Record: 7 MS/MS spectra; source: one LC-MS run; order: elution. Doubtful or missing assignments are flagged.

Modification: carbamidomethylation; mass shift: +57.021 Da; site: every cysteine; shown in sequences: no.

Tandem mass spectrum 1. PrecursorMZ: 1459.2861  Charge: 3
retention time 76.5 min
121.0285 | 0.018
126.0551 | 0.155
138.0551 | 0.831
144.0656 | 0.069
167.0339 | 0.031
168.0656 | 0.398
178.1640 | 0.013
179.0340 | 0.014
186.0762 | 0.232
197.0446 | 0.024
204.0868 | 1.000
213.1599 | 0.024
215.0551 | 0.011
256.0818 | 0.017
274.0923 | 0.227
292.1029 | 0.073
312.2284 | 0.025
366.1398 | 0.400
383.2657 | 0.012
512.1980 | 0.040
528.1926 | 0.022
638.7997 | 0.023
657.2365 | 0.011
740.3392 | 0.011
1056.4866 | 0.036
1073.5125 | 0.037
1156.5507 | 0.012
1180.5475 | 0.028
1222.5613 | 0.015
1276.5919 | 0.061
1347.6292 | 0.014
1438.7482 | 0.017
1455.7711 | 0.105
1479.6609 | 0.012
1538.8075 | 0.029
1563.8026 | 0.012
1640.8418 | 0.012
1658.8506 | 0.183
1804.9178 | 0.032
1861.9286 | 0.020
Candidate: VLVAPPSEEAN(+2919.04)TTK at M+1 [fairly high, 90%]
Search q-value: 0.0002
Peaks accounted for:
138.0551  HexNAc fragment
144.0656  HexNAc fragment
168.0656  HexNAc-2H2O
186.0762  HexNAc-H2O
204.0868  HexNAc
213.1599  b2
274.0923  NeuAc-H2O
292.1029  NeuAc
312.2284  b3
366.1398  HexHexNAc
383.2657  b4
512.1980  HexHexNAcFuc
528.1926  Hex2HexNAc
657.2365  HexHexNAcNeuAc
1056.4866  y10-NH3
1073.5125  y10
1455.7711  Y0
1658.8506  Y1
1804.9178  Y1+Fuc
1861.9286  Y2

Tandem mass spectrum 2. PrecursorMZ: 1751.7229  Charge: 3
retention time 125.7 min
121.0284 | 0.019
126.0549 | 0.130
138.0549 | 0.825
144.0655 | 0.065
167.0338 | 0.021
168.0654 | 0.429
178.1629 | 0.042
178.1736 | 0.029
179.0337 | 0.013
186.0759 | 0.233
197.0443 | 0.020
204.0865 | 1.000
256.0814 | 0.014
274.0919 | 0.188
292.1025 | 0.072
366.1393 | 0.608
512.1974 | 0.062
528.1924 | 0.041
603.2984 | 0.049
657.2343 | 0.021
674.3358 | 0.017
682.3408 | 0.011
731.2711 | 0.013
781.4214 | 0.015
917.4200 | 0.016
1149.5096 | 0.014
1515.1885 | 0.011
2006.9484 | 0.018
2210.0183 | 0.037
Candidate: AVISMLNETMNEAPEETK with an N-glycan of about 3244 Da, composition not settled, taking the precursor as the M+2 isotope peak [fairly high, 90%]
Peaks accounted for:
138.0549  HexNAc fragment
144.0655  HexNAc fragment
168.0654  HexNAc-2H2O
186.0759  HexNAc-H2O
204.0865  HexNAc
274.0919  NeuAc-H2O
292.1025  NeuAc
366.1393  HexHexNAc
512.1974  HexHexNAcFuc
528.1924  Hex2HexNAc
603.2984  y5
657.2343  HexHexNAcNeuAc
674.3358  y6
917.4200  y8
1149.5096  y10
2006.9484  Y0
2210.0183  Y1

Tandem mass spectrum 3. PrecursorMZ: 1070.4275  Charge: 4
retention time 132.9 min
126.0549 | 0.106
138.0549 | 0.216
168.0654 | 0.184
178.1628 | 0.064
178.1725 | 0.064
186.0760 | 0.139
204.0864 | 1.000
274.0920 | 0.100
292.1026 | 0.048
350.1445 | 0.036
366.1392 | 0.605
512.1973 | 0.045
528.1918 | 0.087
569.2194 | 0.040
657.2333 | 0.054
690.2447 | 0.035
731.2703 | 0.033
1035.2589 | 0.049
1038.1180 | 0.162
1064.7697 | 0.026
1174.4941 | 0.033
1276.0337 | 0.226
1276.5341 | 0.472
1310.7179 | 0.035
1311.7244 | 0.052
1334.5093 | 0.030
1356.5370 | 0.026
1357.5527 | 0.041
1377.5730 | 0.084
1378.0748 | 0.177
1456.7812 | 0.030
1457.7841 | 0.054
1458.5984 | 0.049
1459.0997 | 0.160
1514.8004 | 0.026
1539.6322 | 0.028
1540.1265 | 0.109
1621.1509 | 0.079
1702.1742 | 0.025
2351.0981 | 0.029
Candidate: no peptide assigned

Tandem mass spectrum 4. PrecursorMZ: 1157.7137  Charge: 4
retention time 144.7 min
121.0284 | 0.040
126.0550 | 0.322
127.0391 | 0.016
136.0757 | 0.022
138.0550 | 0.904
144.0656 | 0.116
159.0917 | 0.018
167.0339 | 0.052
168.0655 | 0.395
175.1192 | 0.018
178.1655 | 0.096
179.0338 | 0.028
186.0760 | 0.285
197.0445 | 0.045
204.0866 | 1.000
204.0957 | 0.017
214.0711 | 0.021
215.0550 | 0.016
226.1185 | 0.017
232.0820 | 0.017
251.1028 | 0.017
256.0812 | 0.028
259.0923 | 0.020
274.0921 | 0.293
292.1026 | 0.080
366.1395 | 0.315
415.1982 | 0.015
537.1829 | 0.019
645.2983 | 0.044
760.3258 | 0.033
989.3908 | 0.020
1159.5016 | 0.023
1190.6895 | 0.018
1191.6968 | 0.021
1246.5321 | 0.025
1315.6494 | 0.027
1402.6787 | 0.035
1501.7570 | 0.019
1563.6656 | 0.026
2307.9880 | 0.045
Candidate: none found

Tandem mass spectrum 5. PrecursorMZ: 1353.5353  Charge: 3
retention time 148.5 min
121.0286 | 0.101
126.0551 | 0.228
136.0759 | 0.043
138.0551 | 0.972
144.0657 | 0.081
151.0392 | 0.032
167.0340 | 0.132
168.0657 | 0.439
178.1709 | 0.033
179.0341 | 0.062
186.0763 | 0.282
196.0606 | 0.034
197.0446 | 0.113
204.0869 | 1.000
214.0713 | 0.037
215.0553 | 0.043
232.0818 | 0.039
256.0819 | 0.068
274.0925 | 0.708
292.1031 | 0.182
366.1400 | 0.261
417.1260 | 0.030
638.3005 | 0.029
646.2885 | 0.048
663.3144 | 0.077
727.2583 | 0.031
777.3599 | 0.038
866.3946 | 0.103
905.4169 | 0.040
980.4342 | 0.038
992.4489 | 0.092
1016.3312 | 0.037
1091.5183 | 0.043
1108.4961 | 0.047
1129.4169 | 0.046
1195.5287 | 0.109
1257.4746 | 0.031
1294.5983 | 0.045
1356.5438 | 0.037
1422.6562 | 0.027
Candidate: not identified

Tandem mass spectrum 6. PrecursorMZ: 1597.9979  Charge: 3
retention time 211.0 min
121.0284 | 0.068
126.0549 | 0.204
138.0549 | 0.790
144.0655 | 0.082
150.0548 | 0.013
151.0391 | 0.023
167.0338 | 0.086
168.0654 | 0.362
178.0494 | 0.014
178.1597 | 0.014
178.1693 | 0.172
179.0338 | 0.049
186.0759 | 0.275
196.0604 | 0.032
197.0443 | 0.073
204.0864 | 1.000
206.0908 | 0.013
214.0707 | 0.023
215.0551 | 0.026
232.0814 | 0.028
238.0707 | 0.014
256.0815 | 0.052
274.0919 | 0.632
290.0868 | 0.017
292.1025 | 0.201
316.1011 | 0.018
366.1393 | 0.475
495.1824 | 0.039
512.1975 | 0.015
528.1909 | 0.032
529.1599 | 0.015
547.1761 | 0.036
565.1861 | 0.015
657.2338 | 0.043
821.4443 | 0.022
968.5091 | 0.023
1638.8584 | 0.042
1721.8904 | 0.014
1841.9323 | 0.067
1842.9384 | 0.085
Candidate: no peptide assigned

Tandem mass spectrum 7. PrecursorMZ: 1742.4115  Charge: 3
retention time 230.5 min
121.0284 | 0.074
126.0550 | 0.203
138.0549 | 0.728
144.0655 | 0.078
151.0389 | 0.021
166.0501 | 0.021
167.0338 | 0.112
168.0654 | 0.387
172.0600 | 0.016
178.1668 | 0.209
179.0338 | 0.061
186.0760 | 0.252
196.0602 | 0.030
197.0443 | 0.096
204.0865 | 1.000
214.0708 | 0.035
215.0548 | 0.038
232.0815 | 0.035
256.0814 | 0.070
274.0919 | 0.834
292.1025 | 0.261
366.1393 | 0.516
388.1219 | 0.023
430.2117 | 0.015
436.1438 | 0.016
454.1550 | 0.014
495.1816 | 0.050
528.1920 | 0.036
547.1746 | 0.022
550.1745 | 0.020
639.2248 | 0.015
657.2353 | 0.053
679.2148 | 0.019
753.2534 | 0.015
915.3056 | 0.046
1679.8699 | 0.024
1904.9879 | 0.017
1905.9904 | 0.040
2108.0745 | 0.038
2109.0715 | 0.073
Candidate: unknown

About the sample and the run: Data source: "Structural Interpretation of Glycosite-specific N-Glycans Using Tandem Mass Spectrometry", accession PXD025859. Sample details: organism: Mus musculus; material: brain; treatment: untreated; extract: C18 desalting, MAX then HILIC glycopeptide enrichment. Protease used: trypsin. Peptides were fragmented with HCD and the spectra were recorded on Orbitrap Fusion Lumos.